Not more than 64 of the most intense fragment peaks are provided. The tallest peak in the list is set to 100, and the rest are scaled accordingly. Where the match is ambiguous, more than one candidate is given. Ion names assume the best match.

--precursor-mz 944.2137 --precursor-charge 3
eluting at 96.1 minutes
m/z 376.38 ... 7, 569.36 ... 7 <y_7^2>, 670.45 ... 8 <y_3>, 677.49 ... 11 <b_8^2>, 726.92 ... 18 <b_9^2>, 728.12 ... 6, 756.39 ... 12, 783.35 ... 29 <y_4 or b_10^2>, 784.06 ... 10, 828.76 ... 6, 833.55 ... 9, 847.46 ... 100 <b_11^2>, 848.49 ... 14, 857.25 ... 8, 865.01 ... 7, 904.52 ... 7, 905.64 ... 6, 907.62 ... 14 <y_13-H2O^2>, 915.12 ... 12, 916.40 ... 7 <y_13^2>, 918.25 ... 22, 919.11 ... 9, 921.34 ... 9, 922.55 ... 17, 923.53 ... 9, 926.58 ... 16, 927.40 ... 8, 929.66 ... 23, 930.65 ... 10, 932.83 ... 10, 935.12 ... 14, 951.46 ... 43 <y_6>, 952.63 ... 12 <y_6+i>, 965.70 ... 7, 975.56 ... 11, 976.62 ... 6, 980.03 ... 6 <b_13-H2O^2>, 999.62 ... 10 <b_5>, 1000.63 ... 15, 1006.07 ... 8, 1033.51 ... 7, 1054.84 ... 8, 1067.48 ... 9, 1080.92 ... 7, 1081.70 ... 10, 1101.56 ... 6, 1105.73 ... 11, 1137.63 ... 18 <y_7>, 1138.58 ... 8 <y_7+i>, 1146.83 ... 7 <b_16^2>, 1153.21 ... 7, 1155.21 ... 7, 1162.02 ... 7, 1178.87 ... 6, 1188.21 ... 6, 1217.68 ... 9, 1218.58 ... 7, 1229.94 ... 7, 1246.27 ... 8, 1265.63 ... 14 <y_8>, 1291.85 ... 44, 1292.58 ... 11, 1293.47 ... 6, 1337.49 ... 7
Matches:
1) (tmt)-K(tmt)SPEVPEQVIQWPAIMYK(tmt), 99%
Mods: a TMT 6/10/11-plex tag on the N-terminus, a TMT 6/10/11-plex tag on K1 and a TMT 6/10/11-plex tag on K18
Chemical formula: C124[13C]12H215N26[15N]3O33S
Precursor mass error: +4.3 ppm
Matched intensity: 39%
Source protein: Lysine-specific demethylase 3A (Kdm3a, Q6PCM1)
Observed mass: 2829.619 Da
Order not shown by the fragments: K1-V5, P6-Q8, P13-I15, Y17-K18

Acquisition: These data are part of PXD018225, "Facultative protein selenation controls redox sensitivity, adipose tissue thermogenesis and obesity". The sample comes from Mus musculus. Digestion was done with trypsin. Instrument: LTQ Orbitrap Velos, CID. Fragments were measured at unit resolution, so match them within 0.5 m/z.